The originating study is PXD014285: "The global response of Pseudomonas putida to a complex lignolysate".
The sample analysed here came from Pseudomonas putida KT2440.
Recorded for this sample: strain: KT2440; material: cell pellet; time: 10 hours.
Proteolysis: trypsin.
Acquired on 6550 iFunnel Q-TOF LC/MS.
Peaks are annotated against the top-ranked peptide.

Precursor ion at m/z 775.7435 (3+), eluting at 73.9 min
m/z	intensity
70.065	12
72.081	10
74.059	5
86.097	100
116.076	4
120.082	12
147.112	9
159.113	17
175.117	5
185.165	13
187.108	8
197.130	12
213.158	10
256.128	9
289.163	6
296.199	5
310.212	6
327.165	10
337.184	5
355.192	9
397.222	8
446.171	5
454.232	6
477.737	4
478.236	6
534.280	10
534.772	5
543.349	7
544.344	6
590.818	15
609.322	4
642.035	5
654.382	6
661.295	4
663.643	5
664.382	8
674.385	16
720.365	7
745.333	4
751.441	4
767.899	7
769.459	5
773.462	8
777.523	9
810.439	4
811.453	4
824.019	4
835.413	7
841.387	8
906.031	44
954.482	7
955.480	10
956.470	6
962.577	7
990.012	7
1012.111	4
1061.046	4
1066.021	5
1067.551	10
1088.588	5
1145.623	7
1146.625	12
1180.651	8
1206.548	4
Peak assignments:
147.11	y1 +K
74.06	y1^2
543.35	y5
674.39	y6 +M
773.46	y7 +V
1088.59	y10 +DSL
1145.62	y11 +G
841.39	b9
954.48	b10 +L
1067.55	b11 +L
1180.65	b12 +I
769.46	y15-H2O^2
70.07	immonium P
72.08	immonium V
86.10	immonium L/I
Putative peptide: MPNLGAGEALLIGDSLVMPSLVK 90%
Modified residues: none; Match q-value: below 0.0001; Source protein: Helicase HerA central domain-containing protein (PP_4448, Q88EL4); Protein positions: 528-550; Neutral mass: 2324.209 Da